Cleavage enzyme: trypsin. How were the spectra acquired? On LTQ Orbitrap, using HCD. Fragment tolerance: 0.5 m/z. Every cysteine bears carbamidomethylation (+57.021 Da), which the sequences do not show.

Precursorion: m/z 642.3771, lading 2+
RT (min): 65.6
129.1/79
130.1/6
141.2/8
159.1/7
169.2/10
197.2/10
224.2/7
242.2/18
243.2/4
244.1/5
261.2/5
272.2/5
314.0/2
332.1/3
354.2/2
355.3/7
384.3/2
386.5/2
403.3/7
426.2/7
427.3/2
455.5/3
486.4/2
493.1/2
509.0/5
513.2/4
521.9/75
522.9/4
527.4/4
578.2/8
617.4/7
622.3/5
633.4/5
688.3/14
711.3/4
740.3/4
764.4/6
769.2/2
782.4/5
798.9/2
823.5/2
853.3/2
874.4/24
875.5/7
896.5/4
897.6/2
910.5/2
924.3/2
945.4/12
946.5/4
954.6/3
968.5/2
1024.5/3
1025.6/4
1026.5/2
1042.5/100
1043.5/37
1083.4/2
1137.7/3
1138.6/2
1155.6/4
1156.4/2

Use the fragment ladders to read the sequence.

From precursor m/z 642.3771 and charge 2+, the neutral mass comes to 1282.740 Da.

y-ion ladder, read starting at the C-terminus, from H2O plus a proton (19.018):
y2 261.2: +242.2 = maybe E + L/I, or K/Q + N; order not shown
y3 332.1: +70.9 = A
y4 403.3: +71.2 = A
y6 617.4: +214.1 = maybe D + V, or L/I + T; order not shown
y7 688.3: +70.9 = A
y8 874.4: +186.1 = W
y9 945.4: +71.0 = A
y10 1042.5: +97.1 = P
y11 1155.6: +113.1 = L/I
Intact peptide (MH+) less the final y ion: 128.1 = K/Q

These singly charged ions give only part of the sequence: (K/Q)LPAWA(214.1 Da)AA(242.2 Da). L stands for leucine or isoleucine, which have the same mass.

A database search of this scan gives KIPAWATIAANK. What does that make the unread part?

The gap of 214.1 is TI, calculated 214.132.
The gap of 242.2 is NK, calculated 242.138.
Total: 1282.740 Da calculated, 1282.740 Da from the precursor.

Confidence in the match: near certain, 99%
Fragment annotation:
- 129.1: y_1-H2O
- 159.1: imm W
- 224.2: b_2-H2O
- 242.2: b_2
- 244.1: y_2-NH3
- 261.2: y_2
- 332.1: y_3
- 403.3: y_4
- 521.9: y_10^2
- 578.2: b_5-H2O or y_11^2
- 617.4: y_6
- 633.4: parent-H2O^2
- 688.3: y_7
- 874.4: y_8
- 875.5: y_8 iso1
- 945.4: y_9
- 946.5: y_9 iso1
- 1024.5: y_10-H2O
- 1042.5: y_10
- 1043.5: y_10 iso1
- 1155.6: y_11
- 1156.4: y_11 iso1